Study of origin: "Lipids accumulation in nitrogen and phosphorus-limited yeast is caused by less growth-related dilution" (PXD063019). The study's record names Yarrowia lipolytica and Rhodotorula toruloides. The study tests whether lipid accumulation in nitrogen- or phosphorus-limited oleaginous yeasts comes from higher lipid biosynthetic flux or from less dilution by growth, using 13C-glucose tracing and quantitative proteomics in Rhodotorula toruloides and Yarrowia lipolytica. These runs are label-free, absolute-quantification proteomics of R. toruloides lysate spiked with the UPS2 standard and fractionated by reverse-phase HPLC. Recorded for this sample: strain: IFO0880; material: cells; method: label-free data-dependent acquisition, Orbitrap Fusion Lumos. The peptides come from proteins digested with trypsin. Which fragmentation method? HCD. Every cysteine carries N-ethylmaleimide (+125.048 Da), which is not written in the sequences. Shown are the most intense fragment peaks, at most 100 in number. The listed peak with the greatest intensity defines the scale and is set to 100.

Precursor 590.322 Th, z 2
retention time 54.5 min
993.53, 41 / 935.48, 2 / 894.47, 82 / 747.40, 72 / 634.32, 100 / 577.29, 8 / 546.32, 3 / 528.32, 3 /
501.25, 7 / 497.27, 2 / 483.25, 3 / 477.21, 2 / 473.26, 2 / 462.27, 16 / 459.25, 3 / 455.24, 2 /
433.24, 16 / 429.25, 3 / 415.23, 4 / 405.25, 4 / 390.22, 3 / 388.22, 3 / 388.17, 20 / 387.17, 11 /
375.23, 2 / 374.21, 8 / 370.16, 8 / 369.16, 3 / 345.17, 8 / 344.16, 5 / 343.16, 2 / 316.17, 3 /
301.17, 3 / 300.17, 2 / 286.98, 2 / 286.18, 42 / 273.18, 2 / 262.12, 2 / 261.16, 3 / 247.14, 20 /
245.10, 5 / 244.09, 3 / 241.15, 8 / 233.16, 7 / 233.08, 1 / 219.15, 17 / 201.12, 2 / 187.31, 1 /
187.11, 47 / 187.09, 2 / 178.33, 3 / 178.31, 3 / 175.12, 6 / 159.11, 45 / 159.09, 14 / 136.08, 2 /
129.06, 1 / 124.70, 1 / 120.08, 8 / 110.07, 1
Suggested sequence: SVVFIGDSTVR - 0.99
Molecular formula: C52H86N14O17
Calculated mass: 1178.6295 Da
Share of listed intensity explained: 79%
Bonds covered: 8 of 10
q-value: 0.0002
Neutral mass: 1178.629 Da
Residues whose order the peaks leave open: S1-V2, T9-V10
Labelled peaks: y6 = 634.32, y8 = 894.47, y7 = 747.40, b2 = 187.11, a2 = 159.11, b3 = 286.18, y9 = 993.53, VF internal = 247.14, VF-CO internal = 219.15, b4 = 433.24, y4 = 462.27, immonium F = 120.08, y5 = 577.29, y7++ = 374.21, FI-CO internal = 233.16, y1 = 175.12, a4 = 405.25, b4-H2O = 415.23, b5-H2O = 528.32, b5 = 546.32, FI internal = 261.16, y9++ = 497.27, y3 = 375.23, TV internal = 201.12